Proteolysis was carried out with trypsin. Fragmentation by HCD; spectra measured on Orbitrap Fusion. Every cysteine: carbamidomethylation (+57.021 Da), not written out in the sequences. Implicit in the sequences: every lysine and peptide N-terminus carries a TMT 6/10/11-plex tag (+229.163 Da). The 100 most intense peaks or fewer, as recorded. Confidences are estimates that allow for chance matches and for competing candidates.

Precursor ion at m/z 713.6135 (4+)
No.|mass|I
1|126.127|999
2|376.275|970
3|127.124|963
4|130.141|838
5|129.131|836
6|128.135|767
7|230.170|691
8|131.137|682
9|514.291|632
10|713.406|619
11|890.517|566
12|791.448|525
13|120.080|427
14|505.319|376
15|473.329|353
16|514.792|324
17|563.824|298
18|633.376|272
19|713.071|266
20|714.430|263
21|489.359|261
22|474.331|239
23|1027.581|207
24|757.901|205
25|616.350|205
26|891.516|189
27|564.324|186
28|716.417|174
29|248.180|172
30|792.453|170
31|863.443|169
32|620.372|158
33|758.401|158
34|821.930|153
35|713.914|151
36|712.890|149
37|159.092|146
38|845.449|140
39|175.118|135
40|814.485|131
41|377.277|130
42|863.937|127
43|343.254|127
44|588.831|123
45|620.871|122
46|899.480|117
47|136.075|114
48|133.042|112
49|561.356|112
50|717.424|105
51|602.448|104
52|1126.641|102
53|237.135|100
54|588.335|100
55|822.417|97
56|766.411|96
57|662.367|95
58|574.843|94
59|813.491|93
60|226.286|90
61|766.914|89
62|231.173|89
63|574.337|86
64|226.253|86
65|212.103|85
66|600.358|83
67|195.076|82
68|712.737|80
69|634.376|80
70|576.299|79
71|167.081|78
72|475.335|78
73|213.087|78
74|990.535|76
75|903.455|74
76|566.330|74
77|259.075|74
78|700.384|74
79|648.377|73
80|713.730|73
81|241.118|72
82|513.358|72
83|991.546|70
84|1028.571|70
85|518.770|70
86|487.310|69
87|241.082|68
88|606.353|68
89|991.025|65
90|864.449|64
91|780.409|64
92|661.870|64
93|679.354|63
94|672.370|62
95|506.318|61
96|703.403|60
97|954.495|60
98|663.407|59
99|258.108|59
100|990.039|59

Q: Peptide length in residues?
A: It contains 20 residues.

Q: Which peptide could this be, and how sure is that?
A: LLGYDVHVLCDQTAQEM[+15.9949]QEK, very high, 99%

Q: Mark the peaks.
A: 126.127 is reporter; 376.275 is y1+; 127.124 is reporter; 130.141 is reporter; 129.131 is reporter; 128.135 is reporter; 230.170 is intact tag; 131.137 is reporter; 514.291 is b7++; 890.517 is b6+; 791.448 is b5+; 505.319 is y2+; 514.792 is b7++ iso1; 563.824 is b8++; 633.376 is y3+; 1027.581 is b7+; 757.901 is b11++; 616.350 is y3-NH3+; 891.516 is b6+ iso1; 564.324 is b8++ iso1; 716.417 is y4-CH4SO+; 792.453 is b5+ iso1; 863.443 is b13-H2O++; 620.372 is b9++; 758.401 is b11++ iso1; 821.930 is b12++; 377.277 is y1+ iso1; 863.937 is b13-H2O++ iso1; 343.254 is b1+; 620.871 is b9++ iso1; 136.075 is Y immonium; 133.042 is C(cam) immonium; 717.424 is y4-CH4SO+ iso1; 1126.641 is b8+; 237.135 is VH internal; 231.173 is intact tag iso1; 634.376 is y3+ iso1; 700.384 is b10++; 513.358 is b3+; 487.310 is y2-H2O+; 780.409 is y4+; 506.318 is y2+ iso1; 258.108 is QE internal